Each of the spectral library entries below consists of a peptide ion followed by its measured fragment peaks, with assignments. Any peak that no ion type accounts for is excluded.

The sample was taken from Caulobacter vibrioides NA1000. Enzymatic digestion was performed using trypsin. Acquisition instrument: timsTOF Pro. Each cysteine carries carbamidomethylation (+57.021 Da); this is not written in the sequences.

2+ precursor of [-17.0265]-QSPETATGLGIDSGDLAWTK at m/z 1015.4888
248.162 → 6 (y2)
300.157 → 8 (internal-DLA)
375.113 → 7 (internal-DSGD)
434.243 → 35 (y3)
505.277 → 12 (y4)
508.199 → 51 (b5-H2O)
526.217 → 30 (b5)
579.241 → 100 (b6-H2O)
597.252 → 35 (b6)
666.843 → 7 (y13^2)
680.287 → 17 (b7-H2O)
698.297 → 48 (b7)
737.309 → 70 (b8-H2O)
755.318 → 10 (b8)
868.404 → 37 (b9)
916.456 → 34 (y18^2)
925.428 → 28 (b10)
992.461 → 16 (y9)
1162.576 → 38 (y11)
1275.662 → 6 (y12)
1276.660 → 8 (y12+i)
P(correct): 0.99